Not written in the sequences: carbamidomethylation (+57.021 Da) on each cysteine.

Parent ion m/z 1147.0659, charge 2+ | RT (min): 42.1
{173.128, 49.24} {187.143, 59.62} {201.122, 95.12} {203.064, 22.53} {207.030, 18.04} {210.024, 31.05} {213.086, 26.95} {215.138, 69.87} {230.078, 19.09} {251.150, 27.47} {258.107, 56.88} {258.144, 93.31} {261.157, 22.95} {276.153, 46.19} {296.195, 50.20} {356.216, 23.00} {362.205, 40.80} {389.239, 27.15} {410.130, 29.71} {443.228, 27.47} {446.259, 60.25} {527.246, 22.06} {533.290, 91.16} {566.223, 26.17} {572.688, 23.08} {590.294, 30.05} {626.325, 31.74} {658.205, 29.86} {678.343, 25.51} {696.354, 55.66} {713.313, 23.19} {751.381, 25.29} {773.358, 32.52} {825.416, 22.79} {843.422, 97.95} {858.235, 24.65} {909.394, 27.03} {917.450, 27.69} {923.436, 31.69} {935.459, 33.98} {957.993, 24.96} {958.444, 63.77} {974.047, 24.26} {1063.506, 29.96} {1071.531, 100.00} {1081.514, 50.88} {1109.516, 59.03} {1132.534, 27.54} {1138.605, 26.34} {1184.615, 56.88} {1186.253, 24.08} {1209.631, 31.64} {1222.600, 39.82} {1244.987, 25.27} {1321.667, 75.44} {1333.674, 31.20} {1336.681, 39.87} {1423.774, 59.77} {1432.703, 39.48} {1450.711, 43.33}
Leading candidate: ISLSDQEAQHLLDFYSGLEK (confidence 0.99)
PTMs: none
Theoretical neutral mass: 2292.1274 Da
Error: -4.4 ppm
Matched intensity: 56%
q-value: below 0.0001
Organism: Flavobacterium johnsoniae
Stretches of unproven order: I1-S2, L3-Q6, A8-Q9, E19-K20
Fragment assignments:
m/z 276.153: y2
m/z 389.239: y3
m/z 446.259: y4
m/z 533.290: y5
m/z 696.354: y6
m/z 843.422: y7
m/z 958.444: y8
m/z 1071.531: y9
m/z 1184.615: y10
m/z 1321.667: y11
m/z 825.416: y14^2
m/z 201.122: b2
m/z 773.358: b7
m/z 1109.516: b10
m/z 1222.600: b11
m/z 1450.711: b13
m/z 258.144: y2-18
m/z 678.343: y6-18
m/z 1081.514: y19-18^2
m/z 296.195: b3-18
m/z 1432.703: b13-18
m/z 173.128: a2
m/z 203.064: internal-SD
m/z 251.150: internal-HL
m/z 258.107: internal-QE

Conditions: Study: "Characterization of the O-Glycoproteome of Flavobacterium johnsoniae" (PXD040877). In terms of species, the sample is from Flavobacterium johnsoniae UW101. The sample: strain: UW101; material: soluble fraction; extract: SDS-PAGE gel bands, trypsin digest. The digestion used trypsin. Run on Orbitrap Fusion Lumos.